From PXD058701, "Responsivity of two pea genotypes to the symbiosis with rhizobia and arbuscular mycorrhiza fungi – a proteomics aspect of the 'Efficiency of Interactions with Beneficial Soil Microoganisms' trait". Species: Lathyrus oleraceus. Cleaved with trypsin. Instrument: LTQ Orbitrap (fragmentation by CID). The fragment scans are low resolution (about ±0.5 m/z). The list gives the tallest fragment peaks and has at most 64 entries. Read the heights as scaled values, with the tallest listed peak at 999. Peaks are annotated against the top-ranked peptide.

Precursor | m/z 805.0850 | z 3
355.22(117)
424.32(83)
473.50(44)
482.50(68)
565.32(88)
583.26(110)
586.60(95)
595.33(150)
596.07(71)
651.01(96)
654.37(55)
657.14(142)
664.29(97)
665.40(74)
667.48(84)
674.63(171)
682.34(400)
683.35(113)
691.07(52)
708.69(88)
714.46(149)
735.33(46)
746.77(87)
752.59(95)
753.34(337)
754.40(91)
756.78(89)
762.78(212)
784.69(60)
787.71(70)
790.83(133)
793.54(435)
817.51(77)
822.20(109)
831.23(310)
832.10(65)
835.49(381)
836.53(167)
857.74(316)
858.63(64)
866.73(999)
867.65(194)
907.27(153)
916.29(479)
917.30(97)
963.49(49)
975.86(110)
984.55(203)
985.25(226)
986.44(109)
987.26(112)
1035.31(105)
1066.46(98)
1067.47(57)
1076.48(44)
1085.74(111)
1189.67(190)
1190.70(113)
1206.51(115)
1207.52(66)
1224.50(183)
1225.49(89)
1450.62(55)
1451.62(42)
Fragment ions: 424.32 (y4-H2O), 482.50 (y9++), 583.26 (b6), 595.33 (y11++), 654.37 (a7), 664.29 (b7-H2O), 667.48 (y6), 674.63 (y13++), 682.34 (b7), 683.35 (b7 M+1), 735.33 (b8-H2O), 752.59 (y22+++), 753.34 (b8), 754.40 (b8 M+1), 817.51 (y8-H2O), 831.23 (y16++), 835.49 (y8), 836.53 (y8 M+1), 866.73 (y17++), 916.29 (y18++), 963.49 (y9), 984.55 (y19++), 1035.31 (y20++ or b21++), 1066.46 (b11), 1067.47 (b11 M+1), 1076.48 (b22-H2O++), 1085.74 (b22++), 1189.67 (y11), 1190.70 (y11 M+1), 1206.51 (b13-H2O), 1207.52 (b13-H2O M+1), 1224.50 (b13), 1225.49 (b13 M+1), 1450.62 (b15), 1451.62 (b15 M+1)
Candidate: SADATHVAPSESAPEKPAPKPTPK
Est. probability: 99%
PTMs: none | Monoisotopic mass: 2412.2285 Da | Matched intensity: 61% | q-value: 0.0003 | Protein: dihydrolipoyllysine-residue succinyltransferase (KIW84_020321, A0A9D4Y522) | Precursor neutral mass: 2412.233 Da | Order not shown by the fragments: S1-A2, D3-T5, P9-E11, S12-A13, P14-E15, P17-A18, P19-T22, P23-K24